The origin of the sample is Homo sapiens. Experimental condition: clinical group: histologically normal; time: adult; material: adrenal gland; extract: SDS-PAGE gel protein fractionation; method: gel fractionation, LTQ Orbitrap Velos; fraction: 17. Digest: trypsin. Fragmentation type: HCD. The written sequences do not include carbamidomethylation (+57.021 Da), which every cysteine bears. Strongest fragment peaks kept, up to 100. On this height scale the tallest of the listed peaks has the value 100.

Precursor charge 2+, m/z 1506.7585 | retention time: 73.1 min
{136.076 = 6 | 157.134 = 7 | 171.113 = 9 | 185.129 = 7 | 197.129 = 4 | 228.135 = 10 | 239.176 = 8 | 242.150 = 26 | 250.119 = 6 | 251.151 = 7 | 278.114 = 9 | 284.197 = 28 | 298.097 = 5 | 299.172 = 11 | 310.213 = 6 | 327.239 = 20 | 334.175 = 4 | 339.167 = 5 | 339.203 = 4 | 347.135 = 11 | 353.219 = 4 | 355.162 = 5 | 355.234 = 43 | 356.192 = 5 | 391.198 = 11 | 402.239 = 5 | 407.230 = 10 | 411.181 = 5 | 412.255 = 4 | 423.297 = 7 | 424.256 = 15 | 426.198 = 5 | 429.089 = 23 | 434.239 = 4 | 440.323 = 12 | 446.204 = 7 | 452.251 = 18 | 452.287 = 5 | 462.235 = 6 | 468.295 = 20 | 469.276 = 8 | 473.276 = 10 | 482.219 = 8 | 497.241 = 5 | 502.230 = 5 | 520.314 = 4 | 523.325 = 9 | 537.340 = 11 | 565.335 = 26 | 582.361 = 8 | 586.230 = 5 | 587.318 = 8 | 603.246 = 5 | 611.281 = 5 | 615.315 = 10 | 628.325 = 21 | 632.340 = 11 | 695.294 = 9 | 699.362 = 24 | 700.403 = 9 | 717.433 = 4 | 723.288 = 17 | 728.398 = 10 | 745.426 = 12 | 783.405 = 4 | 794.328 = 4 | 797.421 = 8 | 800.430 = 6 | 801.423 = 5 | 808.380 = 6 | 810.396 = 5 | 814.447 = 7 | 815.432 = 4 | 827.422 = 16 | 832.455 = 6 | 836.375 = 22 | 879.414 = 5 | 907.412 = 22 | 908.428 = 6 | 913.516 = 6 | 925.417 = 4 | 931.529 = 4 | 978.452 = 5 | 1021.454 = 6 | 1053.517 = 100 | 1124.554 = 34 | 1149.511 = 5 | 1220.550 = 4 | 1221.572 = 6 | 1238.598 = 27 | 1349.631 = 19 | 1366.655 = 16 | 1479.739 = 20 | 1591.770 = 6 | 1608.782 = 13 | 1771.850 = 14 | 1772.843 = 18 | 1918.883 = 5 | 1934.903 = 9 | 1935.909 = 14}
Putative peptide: LGLALNYSVFYYEIQNAPEQACHLAK
Confidence in the match: 0.99
Molecular formula: C138H206N34O40S; Theoretical neutral mass: 3011.4851 Da; Matched intensity: 67%; Backbone bonds with an ion: 19 of 25; Species: Homo sapiens; Measured neutral mass: 3011.502 Da; Residues whose order the peaks leave open: L1-G2, L5-N6, P18-E19, H23-K26
Identified fragments:
468.30	y4
628.33	y5
699.36	y6
827.42	y7
1053.52	y9
1124.55	y10
1238.60	y11
1366.66	y12
1479.74	y13
1608.78	y14
1771.85	y15
1934.90	y16
171.11	b2
284.20	b3
355.23	b4
582.36	b6
745.43	b7
832.46	b8
931.53	b9
810.40	y7-NH3
1221.57	y11-NH3
1349.63	y12-NH3
565.34	b6-NH3
728.40	b7-NH3
814.45	b8-H2O
815.43	b8-NH3
913.52	b9-H2O
327.24	a4
717.43	a7
157.13	internal LA-CO
185.13	internal LA
228.14	internal LN
242.15	internal IQ
250.12	internal NY-CO
251.15	internal HL
278.11	internal NY
298.10	internal CH
299.17	internal ALN
334.18	internal SVF
355.16	internal PEQ
356.19	internal IQN
391.20	internal LNY
411.18	internal CHL
412.26	internal LALN
426.20	internal APEQ
462.24	internal ALNY
482.22	internal ACHL
497.24	internal YSVF
586.23	internal PEQAC
603.25	internal FYYE
723.29	internal PEQACH
136.08	imm Y
1772.84	y15 isotope
1935.91	y16 isotope